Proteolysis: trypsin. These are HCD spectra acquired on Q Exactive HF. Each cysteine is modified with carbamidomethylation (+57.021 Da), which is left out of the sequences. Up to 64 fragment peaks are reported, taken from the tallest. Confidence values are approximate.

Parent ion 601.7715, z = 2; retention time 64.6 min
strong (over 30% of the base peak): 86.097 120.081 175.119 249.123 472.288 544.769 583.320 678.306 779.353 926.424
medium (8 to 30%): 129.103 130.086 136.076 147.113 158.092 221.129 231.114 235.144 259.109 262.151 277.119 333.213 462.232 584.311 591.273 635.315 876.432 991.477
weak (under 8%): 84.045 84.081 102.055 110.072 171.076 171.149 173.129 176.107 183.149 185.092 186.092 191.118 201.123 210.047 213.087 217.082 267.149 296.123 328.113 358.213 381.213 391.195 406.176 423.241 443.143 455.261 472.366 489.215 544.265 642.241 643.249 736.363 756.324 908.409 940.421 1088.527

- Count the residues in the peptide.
  Its length is 10 residues.

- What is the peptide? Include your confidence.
  EFFTSEAESR
Match probability: 99%

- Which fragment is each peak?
  175.119 y1 | 262.151 y2 | 391.195 y3 | 462.232 y4 | 591.273 y5 | 678.306 y6 | 779.353 y7 | 926.424 y8 | 277.119 b2 | 158.092 y1-17 | 908.409 y8-18 | 259.109 b2-18 | 406.176 b3-18 | 102.055 a1 | 249.123 a2 | 217.082 int SE | 84.045 imm(E-18) | 120.081 imm(F)